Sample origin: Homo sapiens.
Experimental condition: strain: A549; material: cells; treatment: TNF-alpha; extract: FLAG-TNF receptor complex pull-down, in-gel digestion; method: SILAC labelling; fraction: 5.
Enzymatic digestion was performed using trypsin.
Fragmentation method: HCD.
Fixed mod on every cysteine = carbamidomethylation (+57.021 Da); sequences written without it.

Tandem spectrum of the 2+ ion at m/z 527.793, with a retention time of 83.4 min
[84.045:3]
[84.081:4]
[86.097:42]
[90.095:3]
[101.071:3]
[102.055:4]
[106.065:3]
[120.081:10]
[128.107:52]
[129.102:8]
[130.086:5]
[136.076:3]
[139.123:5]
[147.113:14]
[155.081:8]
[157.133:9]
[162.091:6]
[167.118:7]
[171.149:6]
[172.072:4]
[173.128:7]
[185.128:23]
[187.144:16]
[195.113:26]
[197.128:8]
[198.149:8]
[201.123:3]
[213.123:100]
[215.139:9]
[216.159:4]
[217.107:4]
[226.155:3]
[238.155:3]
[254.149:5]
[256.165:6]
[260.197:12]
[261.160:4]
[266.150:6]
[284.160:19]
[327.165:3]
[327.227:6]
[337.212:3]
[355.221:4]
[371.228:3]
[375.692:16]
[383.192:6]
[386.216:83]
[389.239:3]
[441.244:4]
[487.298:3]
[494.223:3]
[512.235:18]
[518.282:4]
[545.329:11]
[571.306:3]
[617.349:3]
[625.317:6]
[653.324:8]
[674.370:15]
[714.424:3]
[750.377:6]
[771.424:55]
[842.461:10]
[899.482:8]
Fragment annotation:
  147.113 y1
  260.197 y2
  389.239 y3
  518.282 y4
  617.349 y5
  674.370 y6
  771.424 y7
  386.216 y7²⁺
  842.461 y8
  899.482 y9
  213.123 b2
  284.160 b3
  129.102 y1-H2O
  130.086 y1-NH3
  371.228 y3-H2O
  441.244 y9-H2O²⁺
  195.113 b2-H2O
  266.150 b3-H2O
  128.107 a1
  185.128 a2
  256.165 a3
  155.081 int. PG
  254.149 int. PGV
  383.192 int. PGVE
  512.235 int. PGVEE
  625.317 int. PGVEEI
  84.045 Imm-E-H2O
  84.081 Imm-K-NH3
  86.097 Imm-L/I
  102.055 Imm-E
Candidate peptides:
1. (+42.01)-IGAPGVEEIK (confidence 99%)
PTMs: acetylation on the N-terminus; Elemental formula: C47H79N11O16; Backbone bonds with an ion: 9 of 9; Protein: Serine/threonine-protein kinase 38 (STK38, Q15208); Protein positions: 368-377; Precursor neutral mass: 1053.571 Da; Order not fixed by the main ion series: none